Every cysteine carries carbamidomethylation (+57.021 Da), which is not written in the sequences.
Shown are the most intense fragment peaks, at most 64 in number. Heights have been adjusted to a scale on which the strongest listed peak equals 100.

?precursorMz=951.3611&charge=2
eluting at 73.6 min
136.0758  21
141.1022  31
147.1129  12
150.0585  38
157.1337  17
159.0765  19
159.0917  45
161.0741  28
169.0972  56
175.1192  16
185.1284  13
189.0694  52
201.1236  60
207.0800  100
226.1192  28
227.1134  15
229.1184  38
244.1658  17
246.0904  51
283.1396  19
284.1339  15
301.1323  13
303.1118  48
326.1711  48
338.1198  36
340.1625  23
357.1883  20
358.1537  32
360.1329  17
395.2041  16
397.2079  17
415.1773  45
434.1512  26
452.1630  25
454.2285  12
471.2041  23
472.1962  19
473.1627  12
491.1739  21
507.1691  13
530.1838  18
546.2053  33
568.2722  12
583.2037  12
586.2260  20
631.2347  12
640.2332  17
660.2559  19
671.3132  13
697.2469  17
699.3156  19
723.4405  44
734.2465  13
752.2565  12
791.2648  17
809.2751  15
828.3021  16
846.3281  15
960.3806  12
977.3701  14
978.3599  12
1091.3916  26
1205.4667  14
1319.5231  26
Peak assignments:
y1	150.06
y2-H2O	189.07
a2	201.12
y2	207.08
PAG internal	226.12
b2	229.12
GGM internal	246.09
PAGG internal	283.14
GGGM internal	303.11
b3	326.17
y3	338.12
PAGGG internal	340.16
b4	397.21
y5	452.16
b5	454.23
PAGGGM internal	471.20
b7	568.27
y6	583.20
a8	671.31
y8	697.25
b8	699.32
b14	1205.47
b16	1319.52
Proposed peptide: DLPAGGGMGGM[Oxidation]GGMGGMGGMGM
Match confidence: high
Not ruled out: DLPAGGGMGGMGGM[Oxidation]GGMGGMGM (very low)
Mods: oxidation on M11
Monoisotopic mass: 1900.7068 Da
Error: +0.4 ppm
Species: Myxococcus xanthus
Precursor neutral mass: 1900.708 Da
Order taken from the database: D1-L2, G9-M14

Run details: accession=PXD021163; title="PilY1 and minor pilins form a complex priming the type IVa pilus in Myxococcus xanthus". The specimen is from Myxococcus xanthus DK 1622. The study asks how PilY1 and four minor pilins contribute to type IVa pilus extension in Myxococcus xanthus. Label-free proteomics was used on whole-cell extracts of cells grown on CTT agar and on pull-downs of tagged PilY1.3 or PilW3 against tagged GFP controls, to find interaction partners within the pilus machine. The sample: strain: DK1622 derivative. enzyme=trypsin. The spectra were recorded on Q Exactive.